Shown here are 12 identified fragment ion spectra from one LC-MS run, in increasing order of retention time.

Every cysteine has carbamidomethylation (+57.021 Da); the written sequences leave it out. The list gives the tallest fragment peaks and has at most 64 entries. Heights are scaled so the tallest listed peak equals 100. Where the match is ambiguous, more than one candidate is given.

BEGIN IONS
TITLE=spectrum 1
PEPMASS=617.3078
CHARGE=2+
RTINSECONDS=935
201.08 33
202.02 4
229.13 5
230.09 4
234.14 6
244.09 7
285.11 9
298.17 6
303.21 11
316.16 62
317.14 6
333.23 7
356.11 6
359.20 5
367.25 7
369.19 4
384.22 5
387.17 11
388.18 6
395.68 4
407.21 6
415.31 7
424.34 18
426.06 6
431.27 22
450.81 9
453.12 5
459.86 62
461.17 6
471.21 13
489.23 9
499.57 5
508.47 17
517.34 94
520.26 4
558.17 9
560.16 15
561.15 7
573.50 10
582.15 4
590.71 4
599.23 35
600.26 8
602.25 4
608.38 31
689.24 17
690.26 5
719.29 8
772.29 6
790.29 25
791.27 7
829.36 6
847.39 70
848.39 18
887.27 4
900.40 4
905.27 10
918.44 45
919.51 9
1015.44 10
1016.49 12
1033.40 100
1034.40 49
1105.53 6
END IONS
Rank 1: SIDAGTEEQRK
Match probability: 99%
Backbone bonds with an ion: 8 of 10; Taxon: Bacillus subtilis; Measured neutral mass: 1232.601 Da
Ion assignments: b2 at 201.08 | y2-H2O at 285.11 | b3-H2O at 298.17 | y2 at 303.21 | b3 at 316.16 | a4 at 359.20 | b4-H2O at 369.19 | b4 at 387.17 | y6 2+ at 395.68 | y7 2+ at 424.34 | y3 at 431.27 | y8-H2O 2+ at 450.81 | y8 2+ at 459.86 | y9 2+ at 517.34 | y4 at 560.16 | y4 13C at 561.15 | parent-H2O 2+ at 608.38 | y5 at 689.24 | y5 13C at 690.26 | y6-H2O at 772.29 | y6 at 790.29 | y6 13C at 791.27 | y7-H2O at 829.36 | y7 at 847.39 | y7 13C at 848.39 | y8-H2O at 900.40 | y8 at 918.44 | y8 13C at 919.51 | y9-H2O at 1015.44 | y9-NH3 at 1016.49 | y9 at 1033.40 | y9 13C at 1034.40

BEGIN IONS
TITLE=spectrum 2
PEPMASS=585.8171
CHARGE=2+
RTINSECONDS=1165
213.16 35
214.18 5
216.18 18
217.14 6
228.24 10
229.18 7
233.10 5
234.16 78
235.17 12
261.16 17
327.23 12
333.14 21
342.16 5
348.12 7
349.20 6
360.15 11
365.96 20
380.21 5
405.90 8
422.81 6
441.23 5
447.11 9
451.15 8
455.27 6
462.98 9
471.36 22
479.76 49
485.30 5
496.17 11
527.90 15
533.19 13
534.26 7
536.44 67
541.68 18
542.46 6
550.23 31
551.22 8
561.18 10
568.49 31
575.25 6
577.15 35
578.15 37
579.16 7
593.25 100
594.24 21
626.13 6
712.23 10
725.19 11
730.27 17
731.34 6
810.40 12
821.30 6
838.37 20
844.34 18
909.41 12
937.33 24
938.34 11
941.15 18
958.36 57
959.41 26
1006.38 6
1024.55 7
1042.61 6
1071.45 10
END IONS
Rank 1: VLNNHPYVSK
Match probability: 99%
Backbone bonds with an ion: 9 of 9; Taxon: Bacillus subtilis; Measured neutral mass: 1169.620 Da
Ion assignments: b2 at 213.16 | y2 at 234.16 | b3 at 327.23 | y3 at 333.14 | y7 2+ at 422.81 | b4 at 441.23 | y8 2+ at 479.76 | y4 at 496.17 | y9 2+ at 536.44 | b5-NH3 at 561.18 | y5-H2O at 575.25 | parent-H2O 2+ at 577.15 | b5 at 578.15 | b5 13C at 579.16 | y5 at 593.25 | y5 13C at 594.24 | y6 at 730.27 | y6 13C at 731.34 | a7 at 810.40 | b7-NH3 at 821.30 | b7 at 838.37 | y7 at 844.34 | a8 at 909.41 | b8 at 937.33 | b8 13C at 938.34 | y8 at 958.36 | y8 13C at 959.41 | b9-H2O at 1006.38 | b9 at 1024.55 | y9 at 1071.45

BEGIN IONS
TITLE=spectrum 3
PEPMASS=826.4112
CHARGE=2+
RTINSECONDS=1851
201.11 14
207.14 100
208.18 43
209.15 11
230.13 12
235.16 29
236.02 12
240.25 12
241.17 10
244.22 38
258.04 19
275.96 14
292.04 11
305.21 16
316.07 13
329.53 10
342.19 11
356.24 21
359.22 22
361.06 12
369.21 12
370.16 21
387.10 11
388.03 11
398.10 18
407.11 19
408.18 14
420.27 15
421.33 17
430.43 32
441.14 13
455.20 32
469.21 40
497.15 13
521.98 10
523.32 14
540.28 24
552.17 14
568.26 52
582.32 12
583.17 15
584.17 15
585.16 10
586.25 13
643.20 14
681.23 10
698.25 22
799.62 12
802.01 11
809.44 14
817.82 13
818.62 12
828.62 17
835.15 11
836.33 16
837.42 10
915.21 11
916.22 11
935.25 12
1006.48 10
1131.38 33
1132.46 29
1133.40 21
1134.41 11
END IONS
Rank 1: QEELFAVHENPNPK
Match probability: 90%
Backbone bonds with an ion: 5 of 13; Taxon: Bacillus subtilis; Measured neutral mass: 1650.808 Da
Ion assignments: a2 at 230.13 | y2 at 244.22 | b2 at 258.04 | a3 at 359.22 | b3-H2O at 369.21 | b3-NH3 at 370.16 | b3 at 387.10 | y4 at 455.20 | y5-NH3 at 552.17 | y6-NH3 at 681.23 | y6 at 698.25

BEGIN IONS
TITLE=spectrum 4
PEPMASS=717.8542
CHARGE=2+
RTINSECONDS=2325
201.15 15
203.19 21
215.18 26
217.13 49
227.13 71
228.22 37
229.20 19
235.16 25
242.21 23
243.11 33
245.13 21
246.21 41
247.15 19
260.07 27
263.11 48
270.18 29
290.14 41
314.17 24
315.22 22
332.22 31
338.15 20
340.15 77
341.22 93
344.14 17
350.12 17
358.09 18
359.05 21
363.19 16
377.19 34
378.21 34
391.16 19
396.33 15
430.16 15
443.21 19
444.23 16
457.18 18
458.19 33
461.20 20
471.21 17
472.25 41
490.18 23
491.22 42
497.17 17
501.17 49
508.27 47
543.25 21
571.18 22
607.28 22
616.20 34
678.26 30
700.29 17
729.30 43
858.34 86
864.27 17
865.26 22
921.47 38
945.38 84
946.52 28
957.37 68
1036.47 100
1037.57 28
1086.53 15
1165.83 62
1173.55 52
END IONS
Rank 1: TTGMVPMPTDSGLK
Match probability: 90%
Backbone bonds with an ion: 3 of 13; Taxon: Bacillus subtilis; Measured neutral mass: 1433.694 Da
Ion assignments: b2 at 203.19 | b3-H2O or y2-H2O at 242.21 | b3 or y2 at 260.07 | a4 at 363.19 | b4 at 391.16 | b5-H2O at 472.25 | b5 at 490.18 | b7-H2O or y7-NH3 at 700.29 | y9 at 945.38 | y9 13C at 946.52

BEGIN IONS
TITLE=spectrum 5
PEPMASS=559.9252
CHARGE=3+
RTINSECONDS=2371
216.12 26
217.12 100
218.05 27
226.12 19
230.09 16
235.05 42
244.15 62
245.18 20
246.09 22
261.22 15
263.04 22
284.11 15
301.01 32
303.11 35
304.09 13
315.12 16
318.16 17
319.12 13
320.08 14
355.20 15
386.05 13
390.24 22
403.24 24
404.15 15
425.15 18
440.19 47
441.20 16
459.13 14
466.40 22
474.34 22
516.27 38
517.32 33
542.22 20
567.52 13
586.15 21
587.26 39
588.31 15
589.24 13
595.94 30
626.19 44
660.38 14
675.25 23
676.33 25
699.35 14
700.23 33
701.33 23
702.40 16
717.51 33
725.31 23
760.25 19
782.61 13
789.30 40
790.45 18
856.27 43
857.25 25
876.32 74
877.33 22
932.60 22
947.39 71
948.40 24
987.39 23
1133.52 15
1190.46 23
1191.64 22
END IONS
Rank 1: IMNEGWASYWHQR
Match probability: 99%
Backbone bonds with an ion: 10 of 12; Taxon: Bacillus subtilis; Measured neutral mass: 1676.754 Da
Ion assignments: a2 at 217.12 | y2 at 303.11 | y3 at 440.19 | y3 13C at 441.20 | y7 2+ at 474.34 | y8 2+ at 567.52 | y9 2+ at 595.94 | y4 at 626.19 | y10 2+ at 660.38 | y11 2+ at 717.51 | y5 at 789.30 | y5 13C at 790.45 | y6 at 876.32 | y6 13C at 877.33 | y7 at 947.39 | y7 13C at 948.40 | y8 at 1133.52 | y9 at 1190.46

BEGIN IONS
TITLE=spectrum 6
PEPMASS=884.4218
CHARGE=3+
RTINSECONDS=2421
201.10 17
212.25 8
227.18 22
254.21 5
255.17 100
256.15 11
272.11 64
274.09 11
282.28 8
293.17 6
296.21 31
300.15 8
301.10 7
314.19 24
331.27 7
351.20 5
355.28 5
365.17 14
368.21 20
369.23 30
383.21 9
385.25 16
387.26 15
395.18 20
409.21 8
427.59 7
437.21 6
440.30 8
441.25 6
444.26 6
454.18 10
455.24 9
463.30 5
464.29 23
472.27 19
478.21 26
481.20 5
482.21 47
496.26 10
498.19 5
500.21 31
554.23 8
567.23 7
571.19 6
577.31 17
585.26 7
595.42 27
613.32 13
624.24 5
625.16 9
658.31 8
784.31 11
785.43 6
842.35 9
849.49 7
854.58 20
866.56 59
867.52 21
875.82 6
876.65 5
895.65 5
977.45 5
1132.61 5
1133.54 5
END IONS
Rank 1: AEVNGEVYNGVCNIGYKPTFYEK
Match probability: 90%
Backbone bonds with an ion: 3 of 22; Taxon: Bacillus subtilis; Measured neutral mass: 2650.244 Da
Ion assignments: b2 at 201.10 | a3 at 272.11 | b3-H2O at 282.28 | b3 at 300.15 | b5-NH3 or y11 3+ at 454.18 | y6 at 784.31 | y6 13C at 785.43

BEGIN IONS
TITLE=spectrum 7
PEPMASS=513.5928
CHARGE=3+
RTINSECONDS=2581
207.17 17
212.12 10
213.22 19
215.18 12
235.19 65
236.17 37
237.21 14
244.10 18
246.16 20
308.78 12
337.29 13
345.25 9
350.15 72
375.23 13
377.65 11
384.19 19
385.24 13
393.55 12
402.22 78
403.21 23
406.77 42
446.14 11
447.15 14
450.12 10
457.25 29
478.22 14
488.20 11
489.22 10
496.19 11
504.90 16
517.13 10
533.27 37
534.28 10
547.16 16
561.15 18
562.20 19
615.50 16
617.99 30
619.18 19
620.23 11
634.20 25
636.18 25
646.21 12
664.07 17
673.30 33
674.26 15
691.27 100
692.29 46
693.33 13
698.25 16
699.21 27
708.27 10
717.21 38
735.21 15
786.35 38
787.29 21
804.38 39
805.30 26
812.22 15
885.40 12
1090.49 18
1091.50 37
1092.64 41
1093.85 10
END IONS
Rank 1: ASAGDAYVLGTMGGIR
Match probability: 99%
Backbone bonds with an ion: 7 of 15; Taxon: Bacillus subtilis; Measured neutral mass: 1537.757 Da
Ion assignments: y3 at 345.25 | y4-H2O or b5-H2O at 384.19 | y4 at 402.22 | y4 13C at 403.21 | y5 at 533.27 | y5 13C at 534.28 | y6 at 634.20 | b7 at 636.18 | y7 at 691.27 | y7 13C at 692.29 | b8 at 735.21 | y8 at 804.38 | y8 13C at 805.30

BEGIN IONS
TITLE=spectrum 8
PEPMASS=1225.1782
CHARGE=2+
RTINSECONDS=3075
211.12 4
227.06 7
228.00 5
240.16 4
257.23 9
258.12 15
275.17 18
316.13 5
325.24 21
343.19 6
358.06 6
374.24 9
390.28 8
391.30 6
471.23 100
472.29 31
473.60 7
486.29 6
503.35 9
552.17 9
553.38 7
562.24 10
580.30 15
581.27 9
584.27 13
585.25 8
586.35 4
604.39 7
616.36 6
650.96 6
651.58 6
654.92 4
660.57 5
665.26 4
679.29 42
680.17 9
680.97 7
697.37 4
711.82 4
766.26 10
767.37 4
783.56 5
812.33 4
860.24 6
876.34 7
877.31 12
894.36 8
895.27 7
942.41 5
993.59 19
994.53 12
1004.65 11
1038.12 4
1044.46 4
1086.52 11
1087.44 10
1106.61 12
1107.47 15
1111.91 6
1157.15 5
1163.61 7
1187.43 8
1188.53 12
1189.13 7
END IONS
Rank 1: NIQSHVSQVIGVTPEYLLPVQK
Match probability: 99%
Backbone bonds with an ion: 13 of 21; Taxon: Bacillus subtilis; Measured neutral mass: 2448.342 Da
Ion assignments: b2-NH3 at 211.12 | y2-H2O at 257.23 | y2-NH3 at 258.12 | y2 at 275.17 | y3 at 374.24 | y4 at 471.23 | y4 13C at 472.29 | a5 at 552.17 | b5-H2O at 562.24 | b5 at 580.30 | y5 at 584.27 | b6 at 679.29 | b6 13C at 680.17 | y6 at 697.37 | b7 at 766.26 | b7 13C at 767.37 | b8-H2O at 876.34 | b8-NH3 at 877.31 | b8 at 894.36 | b9 at 993.59 | b9 13C at 994.53 | y9 at 1086.52 | b10 at 1106.61 | b11 at 1163.61

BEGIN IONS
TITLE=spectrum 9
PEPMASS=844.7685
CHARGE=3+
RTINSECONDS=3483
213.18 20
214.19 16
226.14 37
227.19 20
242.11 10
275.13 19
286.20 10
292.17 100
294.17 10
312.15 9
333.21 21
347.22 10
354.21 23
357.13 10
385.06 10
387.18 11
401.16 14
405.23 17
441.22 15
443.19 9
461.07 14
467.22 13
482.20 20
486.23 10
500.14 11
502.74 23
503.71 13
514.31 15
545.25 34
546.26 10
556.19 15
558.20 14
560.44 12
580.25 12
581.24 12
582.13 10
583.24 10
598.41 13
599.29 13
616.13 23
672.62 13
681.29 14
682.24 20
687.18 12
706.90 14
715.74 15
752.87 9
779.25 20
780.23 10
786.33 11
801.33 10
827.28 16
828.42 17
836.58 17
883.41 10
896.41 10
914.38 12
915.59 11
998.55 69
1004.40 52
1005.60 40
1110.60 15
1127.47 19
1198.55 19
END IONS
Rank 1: LITADDITAIVSVTDPQYAPDGTR
Match probability: 90%
Backbone bonds with an ion: 7 of 23; Taxon: Bacillus subtilis; Measured neutral mass: 2531.284 Da
Ion assignments: y3 at 333.21 | a5 at 486.23 | y9 2+ at 502.74 | b5 at 514.31 | y5 at 545.25 | y5 13C at 546.26 | y10 2+ at 560.44 | y7 at 779.25 | y7 13C at 780.23 | y17 2+ or b9-H2O at 896.41 | b9 at 914.38 | y9 at 1004.40

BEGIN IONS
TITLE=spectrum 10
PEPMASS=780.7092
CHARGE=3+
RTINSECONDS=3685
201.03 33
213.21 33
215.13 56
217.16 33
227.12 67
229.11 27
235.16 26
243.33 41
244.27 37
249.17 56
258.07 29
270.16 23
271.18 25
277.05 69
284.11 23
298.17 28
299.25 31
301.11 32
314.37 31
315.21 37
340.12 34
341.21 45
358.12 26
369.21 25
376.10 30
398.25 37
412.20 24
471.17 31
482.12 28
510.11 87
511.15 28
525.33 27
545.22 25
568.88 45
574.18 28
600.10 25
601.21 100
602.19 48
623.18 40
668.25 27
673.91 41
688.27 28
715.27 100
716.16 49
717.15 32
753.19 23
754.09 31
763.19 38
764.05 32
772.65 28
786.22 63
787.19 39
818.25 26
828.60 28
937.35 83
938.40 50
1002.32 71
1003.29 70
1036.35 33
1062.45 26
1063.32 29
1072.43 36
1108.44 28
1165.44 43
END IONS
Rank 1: IYAPELMEDLYSEANPLTDR
Match probability: 90%
Backbone bonds with an ion: 8 of 19; Taxon: Bacillus subtilis; Measured neutral mass: 2339.106 Da
Ion assignments: b2 at 277.05 | y5 2+ at 301.11 | y6 2+ at 358.12 | b5 at 574.18 | y5 at 601.21 | y5 13C at 602.19 | y12-H2O 2+ at 688.27 | y6 at 715.27 | y6 13C at 716.16 | y13-NH3 2+ or y13-H2O 2+ at 753.19 | y7 at 786.22 | y7 13C at 787.19 | b7 or y14-H2O 2+ at 818.25 | y9 at 1002.32 | b9 at 1062.45 | y10 at 1165.44

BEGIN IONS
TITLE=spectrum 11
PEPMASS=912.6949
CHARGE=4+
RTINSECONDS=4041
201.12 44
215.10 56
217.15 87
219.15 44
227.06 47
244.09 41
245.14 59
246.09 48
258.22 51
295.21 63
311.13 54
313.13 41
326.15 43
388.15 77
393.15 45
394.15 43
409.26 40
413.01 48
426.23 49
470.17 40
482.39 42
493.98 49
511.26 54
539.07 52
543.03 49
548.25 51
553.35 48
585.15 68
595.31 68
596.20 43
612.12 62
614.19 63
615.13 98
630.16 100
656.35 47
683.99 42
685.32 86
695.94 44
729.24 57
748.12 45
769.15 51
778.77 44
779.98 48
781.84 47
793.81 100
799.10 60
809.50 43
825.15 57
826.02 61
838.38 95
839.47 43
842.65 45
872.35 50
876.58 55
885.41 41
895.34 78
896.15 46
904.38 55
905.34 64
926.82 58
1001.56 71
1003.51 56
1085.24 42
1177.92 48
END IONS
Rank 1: LIDGLNVVDCPVPQSLLNDPPNEFYGWADSFR
Match probability: 90%
Backbone bonds with an ion: 5 of 31; Taxon: Bacillus subtilis; Measured neutral mass: 3646.750 Da
Ion assignments: b2 at 227.06 | y3 at 409.26 | y5 at 595.31 | y7 at 838.38 | y7 13C at 839.47 | y8 at 1001.56

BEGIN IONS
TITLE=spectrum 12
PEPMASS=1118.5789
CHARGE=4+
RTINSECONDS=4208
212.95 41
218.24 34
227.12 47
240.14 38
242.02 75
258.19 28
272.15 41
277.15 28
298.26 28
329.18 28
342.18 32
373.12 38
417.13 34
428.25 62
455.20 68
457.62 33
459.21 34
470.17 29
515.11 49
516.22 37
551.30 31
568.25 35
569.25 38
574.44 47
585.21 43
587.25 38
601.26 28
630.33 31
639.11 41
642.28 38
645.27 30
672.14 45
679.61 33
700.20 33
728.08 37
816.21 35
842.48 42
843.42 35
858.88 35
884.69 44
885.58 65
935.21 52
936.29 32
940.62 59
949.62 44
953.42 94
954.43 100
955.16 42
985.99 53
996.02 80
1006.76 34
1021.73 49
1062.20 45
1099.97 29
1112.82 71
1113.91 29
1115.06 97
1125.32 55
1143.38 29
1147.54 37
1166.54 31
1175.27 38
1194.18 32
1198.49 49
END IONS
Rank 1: DSMTVGHIINEFFEQKIEETLIQPTFIYGHPVEISPLAK
Match probability: 90%
Backbone bonds with an ion: 8 of 38; Taxon: Bacillus subtilis; Measured neutral mass: 4470.286 Da
Ion assignments: y2 at 218.24 | y5 2+ at 258.19 | y4 at 428.25 | y5 at 515.11 | y9 at 953.42 | b9 at 954.43 | y19 2+ at 1062.20 | y20 2+ at 1112.82 | y11 at 1147.54 | b20 2+ at 1175.27

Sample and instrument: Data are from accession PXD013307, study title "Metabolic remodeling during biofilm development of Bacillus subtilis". Species: Bacillus subtilis subsp. subtilis NCIB 3610 = ATCC 6051 = DSM 10. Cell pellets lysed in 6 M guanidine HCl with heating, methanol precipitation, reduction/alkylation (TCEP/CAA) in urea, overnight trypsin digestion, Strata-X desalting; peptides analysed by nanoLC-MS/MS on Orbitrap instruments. Sample details: strain: NCIB 3610; material: pellicle biofilm cells; time: 32 h. Peptides were generated by digestion with trypsin. The fragments were produced by HCD. Fragment tolerance: 0.5 m/z.